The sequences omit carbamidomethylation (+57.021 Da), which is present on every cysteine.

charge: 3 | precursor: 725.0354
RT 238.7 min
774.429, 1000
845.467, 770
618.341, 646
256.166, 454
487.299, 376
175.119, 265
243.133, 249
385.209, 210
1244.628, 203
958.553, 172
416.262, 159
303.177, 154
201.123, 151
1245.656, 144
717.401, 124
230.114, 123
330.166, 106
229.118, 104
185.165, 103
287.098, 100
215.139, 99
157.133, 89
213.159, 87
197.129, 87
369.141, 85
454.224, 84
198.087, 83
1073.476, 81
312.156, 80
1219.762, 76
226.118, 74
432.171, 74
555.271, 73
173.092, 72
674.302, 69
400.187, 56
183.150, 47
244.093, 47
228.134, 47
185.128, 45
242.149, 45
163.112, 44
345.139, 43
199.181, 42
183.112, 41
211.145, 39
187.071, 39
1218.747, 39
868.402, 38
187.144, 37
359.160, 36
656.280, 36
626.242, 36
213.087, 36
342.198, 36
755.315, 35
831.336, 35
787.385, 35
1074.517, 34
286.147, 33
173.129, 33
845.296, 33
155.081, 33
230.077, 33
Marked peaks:
y1 175.119
y2 303.177
y3 416.262
y4 487.299
y5 618.341
y6 717.401
y7 774.429
y8 845.467
y9 958.553
b2 256.166
b3 385.209
y2-NH3 286.147
int(LA-CO) 157.133
int(LA) 185.128
int(DL-CO) 201.123
int(IE-CO) 215.139
int(AGV) 228.134
int(DL) 229.118
int(ND) 230.077
int(TQ) 230.114
int(LQ) 242.149
int(IE) 243.133
int(QD) 244.093
int(GND) 287.098
int(IES-H2O) 312.156
int(IES) 330.166
int(TQD) 345.139
int(STQD) 432.171
Possible identities:
#1 [Carbamyl]-VIESTQDLGNDLAGVMALQR (prob. 99%)
Modifications: carbamylation on the N-terminus | Molecular formula: C90H153N27O33S | Calculated monoisotopic mass: 2172.0845 Da | Error: -0.1 ppm | Cleavages seen: 11 of 19 | Source protein: Spectrin beta chain, non-erythrocytic 1 (SPTBN1, Q01082) | Protein's organism: Homo sapiens | Order not shown by the fragments: V1-I2, S4-D11

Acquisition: The sample under study is from Homo sapiens. Conditions of this sample: material: cell line; strain: JHOS2. The proteins underwent trypsin digestion. Peptide fragmentation: HCD.